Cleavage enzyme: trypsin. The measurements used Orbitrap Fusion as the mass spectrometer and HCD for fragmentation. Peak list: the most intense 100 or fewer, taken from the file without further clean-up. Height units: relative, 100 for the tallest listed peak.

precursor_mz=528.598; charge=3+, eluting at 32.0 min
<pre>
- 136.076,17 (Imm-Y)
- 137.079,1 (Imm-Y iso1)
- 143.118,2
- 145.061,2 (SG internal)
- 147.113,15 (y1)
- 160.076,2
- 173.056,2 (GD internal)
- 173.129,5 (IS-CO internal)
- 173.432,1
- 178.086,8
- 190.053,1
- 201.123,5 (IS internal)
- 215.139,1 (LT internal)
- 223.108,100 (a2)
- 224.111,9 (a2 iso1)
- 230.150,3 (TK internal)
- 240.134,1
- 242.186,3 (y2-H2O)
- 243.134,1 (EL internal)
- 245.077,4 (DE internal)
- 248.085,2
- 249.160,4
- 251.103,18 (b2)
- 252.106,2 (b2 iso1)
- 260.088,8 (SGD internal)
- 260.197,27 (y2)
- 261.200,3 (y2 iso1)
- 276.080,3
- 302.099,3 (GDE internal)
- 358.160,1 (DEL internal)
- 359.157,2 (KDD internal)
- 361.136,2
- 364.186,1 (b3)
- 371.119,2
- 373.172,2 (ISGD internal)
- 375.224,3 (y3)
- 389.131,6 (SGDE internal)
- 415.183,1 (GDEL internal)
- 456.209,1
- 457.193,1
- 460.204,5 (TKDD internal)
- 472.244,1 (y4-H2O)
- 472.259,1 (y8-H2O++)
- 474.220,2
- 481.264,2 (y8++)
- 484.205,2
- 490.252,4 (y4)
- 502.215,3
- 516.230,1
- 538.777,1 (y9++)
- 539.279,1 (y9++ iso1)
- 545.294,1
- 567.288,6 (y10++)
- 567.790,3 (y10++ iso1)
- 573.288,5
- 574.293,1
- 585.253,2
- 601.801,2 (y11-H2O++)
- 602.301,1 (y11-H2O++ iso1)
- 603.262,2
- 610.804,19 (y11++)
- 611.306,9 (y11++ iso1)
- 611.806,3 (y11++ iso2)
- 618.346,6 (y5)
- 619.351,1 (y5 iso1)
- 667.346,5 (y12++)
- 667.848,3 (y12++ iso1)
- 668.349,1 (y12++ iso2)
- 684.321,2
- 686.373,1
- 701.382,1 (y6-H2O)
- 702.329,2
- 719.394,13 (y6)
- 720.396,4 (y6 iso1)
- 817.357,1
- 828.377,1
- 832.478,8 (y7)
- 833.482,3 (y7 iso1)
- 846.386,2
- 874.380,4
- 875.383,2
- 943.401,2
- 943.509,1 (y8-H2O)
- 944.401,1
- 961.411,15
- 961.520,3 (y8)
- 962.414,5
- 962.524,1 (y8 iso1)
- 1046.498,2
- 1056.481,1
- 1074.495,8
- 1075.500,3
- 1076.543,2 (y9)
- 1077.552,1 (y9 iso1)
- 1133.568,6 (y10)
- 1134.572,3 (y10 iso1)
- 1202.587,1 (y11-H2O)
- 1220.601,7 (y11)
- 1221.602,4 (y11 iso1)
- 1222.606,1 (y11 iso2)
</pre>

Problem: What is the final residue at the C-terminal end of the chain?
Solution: It is lysine (K).

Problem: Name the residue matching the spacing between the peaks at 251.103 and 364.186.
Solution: Delta = 113.083; match: leucine or isoleucine (L/I) (residue mass 113.084).

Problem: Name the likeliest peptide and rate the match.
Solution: SYISGDELTKDDIK [0.99]

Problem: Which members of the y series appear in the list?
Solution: y1, y2, y3, y4, y5, y6, y7, y8, y9, y10, y11 and y12.